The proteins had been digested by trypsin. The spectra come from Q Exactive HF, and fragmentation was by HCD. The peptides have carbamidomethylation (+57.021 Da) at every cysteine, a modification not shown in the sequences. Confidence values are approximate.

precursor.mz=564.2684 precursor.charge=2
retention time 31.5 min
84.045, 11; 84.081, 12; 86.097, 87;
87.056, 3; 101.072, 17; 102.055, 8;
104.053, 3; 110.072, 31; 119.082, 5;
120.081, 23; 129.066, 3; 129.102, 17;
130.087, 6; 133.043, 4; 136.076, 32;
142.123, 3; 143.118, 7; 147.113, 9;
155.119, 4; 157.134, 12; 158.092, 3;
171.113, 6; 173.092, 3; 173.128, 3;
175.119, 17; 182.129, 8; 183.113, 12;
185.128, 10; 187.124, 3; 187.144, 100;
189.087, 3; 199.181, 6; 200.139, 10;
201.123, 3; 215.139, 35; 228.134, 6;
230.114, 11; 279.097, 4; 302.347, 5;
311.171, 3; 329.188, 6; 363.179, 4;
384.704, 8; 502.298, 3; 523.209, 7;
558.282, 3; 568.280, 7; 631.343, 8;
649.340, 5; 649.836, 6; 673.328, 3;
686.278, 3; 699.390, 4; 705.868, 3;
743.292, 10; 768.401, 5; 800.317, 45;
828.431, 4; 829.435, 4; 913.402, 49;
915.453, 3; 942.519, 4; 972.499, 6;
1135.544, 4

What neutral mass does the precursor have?
Taking the proton mass 1.00728 off the m/z and then multiplying by 2 gives 1126.522 Da.

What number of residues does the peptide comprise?
The peptide is 10 residues long.

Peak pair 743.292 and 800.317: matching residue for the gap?
The interval measures 57.025 and matches glycine (G), residue mass 57.021.

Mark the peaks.
immonium L/I 86.10
immonium M 104.05
immonium C(cam) 133.04
immonium Y 136.08
int. LG-CO 143.12
y1-NH3 158.09
int. LG 171.11
y1 175.12
a2 187.14
b2 215.14
int. LGG 228.13
y3 363.18
y4 523.21
y5 686.28
y6 743.29
y7 800.32
y8 913.40

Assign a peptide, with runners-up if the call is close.
1. TILGGYCMGR (confidence 0.99)

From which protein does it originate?
Long-chain-fatty-acid--CoA ligase (QR46_1096, A0A132NXU2), residues 339 to 348.

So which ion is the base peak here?
The peak at m/z 187.144 is the ion a2, which here means the first 2 residues (TI), charge 1+, minus CO.